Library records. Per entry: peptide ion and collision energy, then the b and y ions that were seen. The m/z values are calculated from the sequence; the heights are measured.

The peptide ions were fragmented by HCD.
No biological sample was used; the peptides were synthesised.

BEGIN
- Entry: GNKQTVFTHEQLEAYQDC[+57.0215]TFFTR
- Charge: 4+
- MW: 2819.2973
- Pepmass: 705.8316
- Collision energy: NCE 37
m/z,интенсивность,отнесение
172.07,5,b2
175.12,38,y1
276.17,36,y2
300.17,8,b3
416.19,5,y6^2
423.24,83,y3
428.23,20,b4
507.26,5,b9^2
529.27,10,b5
570.30,100,y4
571.78,12,b10^2
628.34,13,b6
635.81,39,b11^2
671.35,87,y5
692.35,27,b12^2
756.88,40,b13^2
792.39,43,b14^2
831.38,73,y6
876.46,5,b8
946.41,100,y7
1074.47,17,y8
1075.48,12,b18^2
1142.56,8,b10
END

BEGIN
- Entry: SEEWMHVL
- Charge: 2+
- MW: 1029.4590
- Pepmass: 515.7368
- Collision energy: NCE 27
m/z,интенсивность,отнесение
132.10,12,y1
217.08,100,b2
231.17,6,y2
343.18,6,y5^2
346.12,19,b3
368.23,38,y3
400.66,3,b6^2
499.27,30,y4
532.20,4,b4
685.35,37,y5
800.30,7,b6
814.39,70,y6
943.43,6,y7
END

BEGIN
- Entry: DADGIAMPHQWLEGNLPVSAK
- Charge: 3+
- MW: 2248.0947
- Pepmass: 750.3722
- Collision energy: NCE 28
m/z,интенсивность,отнесение
147.11,5,y1
187.07,38,b2
218.15,2,y2
302.10,18,b3
305.18,10,y3
359.12,47,b4
472.20,22,b5
501.30,25,y5
514.29,3,y10^2
543.24,11,b6
614.39,3,y6
674.28,3,b7
728.43,3,y7
739.89,20,y13^2
785.45,14,y8
788.42,73,y14^2
853.94,23,y15^2
889.46,100,y16^2
914.49,16,y9
946.00,18,y17^2
974.51,26,y18^2
1027.58,11,y10
1032.02,21,y19^2
1213.66,9,y11
1341.72,6,y12
END

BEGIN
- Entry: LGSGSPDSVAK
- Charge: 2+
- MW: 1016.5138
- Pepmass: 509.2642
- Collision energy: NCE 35
m/z,интенсивность,отнесение
147.11,35,y1
171.11,49,b2
218.15,15,y2
258.14,13,b3
308.67,8,y6^2
315.17,5,b4
317.22,7,y3
352.18,5,y7^2
404.25,28,y4
452.72,5,y10^2
616.33,78,y6
703.36,25,y7
760.38,37,y8
847.42,52,y9
904.44,100,y10
END

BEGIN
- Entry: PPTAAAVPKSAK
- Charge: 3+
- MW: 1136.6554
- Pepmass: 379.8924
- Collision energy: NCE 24
m/z,интенсивность,отнесение
147.11,5,y1
195.11,1,b2
218.15,1,y2
265.67,42,y5^2
296.16,3,b3
305.18,12,y3
315.20,2,y6^2
350.72,1,y7^2
367.20,6,b4
386.24,2,y8^2
421.76,3,y9^2
433.28,7,y4
438.23,20,b5
460.76,1,b10^2
472.28,6,y10^2
496.28,2,b11^2
509.27,100,b6
520.81,37,y11^2
530.33,96,y5
608.34,16,b7
629.40,5,y6
700.44,6,y7
771.47,6,y8
833.49,1,b9
842.51,8,y9
943.56,4,y10
END

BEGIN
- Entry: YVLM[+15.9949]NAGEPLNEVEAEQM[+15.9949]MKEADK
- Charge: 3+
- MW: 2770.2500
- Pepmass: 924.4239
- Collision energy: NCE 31
m/z,интенсивность,отнесение
147.11,35,y1
262.14,18,y2
263.14,100,b2
333.18,20,y3
376.22,33,b3
462.22,33,y4
590.31,18,y5
637.30,15,b5
721.35,20,y6
868.39,20,y7
894.40,13,b8
939.43,99,y16^2
996.45,18,y8
1032.47,30,y18^2
1067.99,29,y19^2
1125.01,12,y20^2
1125.49,46,y9
1196.53,24,y10
1198.52,21,y21^2
1325.57,32,y11
1424.64,31,y12
1553.68,13,y13
END

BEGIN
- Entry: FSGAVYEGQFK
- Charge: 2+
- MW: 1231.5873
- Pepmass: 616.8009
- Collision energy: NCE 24
m/z,интенсивность,отнесение
147.11,6,y1
235.11,38,b2
292.13,17,b3
294.18,7,y2
363.17,38,b4
422.24,2,y3
435.72,5,y7^2
462.23,21,b5
479.26,18,y4
499.75,2,y9^2
543.27,5,y10^2
608.30,40,y5
625.30,3,b6
754.34,5,b7
771.37,100,y6
811.36,2,b8
870.44,56,y7
941.47,11,y8
998.49,61,y9
1085.53,26,y10
END

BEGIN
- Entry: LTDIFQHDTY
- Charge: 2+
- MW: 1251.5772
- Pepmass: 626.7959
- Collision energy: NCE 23
m/z,интенсивность,отнесение
182.08,31,y1
215.14,68,b2
283.13,12,y2
330.17,52,b3
398.16,2,y3
405.67,1,y6^2
443.25,24,b4
462.22,1,y7^2
485.74,5,b8^2
519.73,5,y8^2
535.21,28,y4
536.26,36,b9^2
570.25,14,y9^2
590.32,8,b5
663.27,20,y5
718.38,4,b6
810.34,79,y6
855.44,3,b7
923.43,23,y7
970.46,12,b8
1038.45,100,y8
1071.51,24,b9
1139.50,33,y9
END

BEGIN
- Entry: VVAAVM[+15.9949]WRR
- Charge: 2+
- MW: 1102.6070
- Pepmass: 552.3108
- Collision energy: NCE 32
m/z,интенсивность,отнесение
175.12,100,y1
199.14,55,b2
270.18,35,b3
331.22,5,y2
341.22,37,b4
417.72,12,y6^2
440.29,6,b5
453.24,20,y7^2
502.78,14,y8^2
517.30,9,y3
664.33,11,y4
834.44,6,y6
905.48,18,y7
929.50,7,b8
END

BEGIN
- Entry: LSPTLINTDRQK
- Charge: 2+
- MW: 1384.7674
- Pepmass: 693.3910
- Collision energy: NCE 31
m/z,интенсивность,отнесение
147.11,27,y1
201.12,5,b2
399.22,7,b4
431.27,8,y3
494.28,10,y8^2
512.31,5,b5
544.81,7,y9^2
593.33,100,y10^2
625.39,4,b6
636.85,23,y11^2
647.35,5,y5
761.39,29,y6
874.47,28,y7
987.56,16,y8
1088.61,12,y9
1111.61,5,b10
1185.66,14,y10
END